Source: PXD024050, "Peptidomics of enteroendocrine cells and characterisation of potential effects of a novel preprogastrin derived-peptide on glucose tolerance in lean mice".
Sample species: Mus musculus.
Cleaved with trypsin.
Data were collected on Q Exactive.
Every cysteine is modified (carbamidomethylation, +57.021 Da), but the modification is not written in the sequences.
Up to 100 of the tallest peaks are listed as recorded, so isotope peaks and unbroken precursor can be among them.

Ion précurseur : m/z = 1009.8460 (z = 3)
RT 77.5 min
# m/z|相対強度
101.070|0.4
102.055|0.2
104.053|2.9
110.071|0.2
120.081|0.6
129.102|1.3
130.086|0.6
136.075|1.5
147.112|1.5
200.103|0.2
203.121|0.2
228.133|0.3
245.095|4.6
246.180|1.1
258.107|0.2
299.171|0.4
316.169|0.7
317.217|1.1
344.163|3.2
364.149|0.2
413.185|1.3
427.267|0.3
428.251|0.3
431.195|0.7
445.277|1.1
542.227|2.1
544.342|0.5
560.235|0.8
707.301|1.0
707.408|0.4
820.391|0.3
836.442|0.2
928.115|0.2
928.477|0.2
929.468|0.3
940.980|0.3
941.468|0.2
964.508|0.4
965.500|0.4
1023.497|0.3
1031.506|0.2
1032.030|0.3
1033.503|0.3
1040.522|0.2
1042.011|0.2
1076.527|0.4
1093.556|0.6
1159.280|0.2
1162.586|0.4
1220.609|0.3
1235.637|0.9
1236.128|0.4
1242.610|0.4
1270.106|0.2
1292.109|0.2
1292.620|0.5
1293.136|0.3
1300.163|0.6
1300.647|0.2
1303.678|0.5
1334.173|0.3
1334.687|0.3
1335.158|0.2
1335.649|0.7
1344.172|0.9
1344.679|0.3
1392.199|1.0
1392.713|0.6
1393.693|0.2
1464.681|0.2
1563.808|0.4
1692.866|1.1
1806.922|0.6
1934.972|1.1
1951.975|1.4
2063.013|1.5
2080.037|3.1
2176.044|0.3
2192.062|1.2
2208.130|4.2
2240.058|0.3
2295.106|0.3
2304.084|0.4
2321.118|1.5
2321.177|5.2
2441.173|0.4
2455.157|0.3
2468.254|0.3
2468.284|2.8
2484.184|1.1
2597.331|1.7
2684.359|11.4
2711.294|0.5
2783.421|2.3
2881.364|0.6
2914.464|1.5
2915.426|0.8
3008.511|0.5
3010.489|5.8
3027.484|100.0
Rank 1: [+42.0106]-AMVSEFLKQARFLENQEQEYVQAVK
Estimated confidence: 0.99
Other candidates: nothing close
PTMs: acetylation on the N-terminus; Calculated mass: 3026.5172 Da; Intensity explained: 36%; Bond coverage: 23 of 24; Taxon: Mus musculus; Precursor neutral mass: 3026.516 Da
Peak labels:
ion	m/z
y1	147.112
y2	246.180
y3	317.217
y4	445.277
y5	544.342
y6	707.408
y7	836.442
y8	964.508
y9	1093.556
y11	1335.649
y12	1464.681
y15^2	940.980
y16	1951.975
y17	2080.037
y17^2	1040.522
y18	2208.130
y20	2468.284
y21	2597.331
y22	2684.359
y23	2783.421
y23^3	928.477
y24	2914.464
b2	245.095
b3	344.163
b4	431.195
b5	560.235
b6	707.301
b7	820.391
b11	1303.678
b14	1692.866
b15	1806.922
b16	1934.972
b18	2192.062
b19	2321.118
b20	2484.184
b22	2711.294
y1-H2O	129.102
y1-NH3	130.086
y4-H2O	427.267
y4-NH3	428.251
y17-NH3	2063.013
y22-NH3^2	1334.173
b4-H2O	413.185
b5-H2O	542.227
b17-H2O^2	1023.497
b19-NH3	2304.084
a3	316.169
int(VQA)	299.171
int(SEF)	364.149
imm Q	101.070
imm E	102.055
imm M	104.053
imm F	120.081
imm Y	136.075
y22-NH3^2 13C	1334.687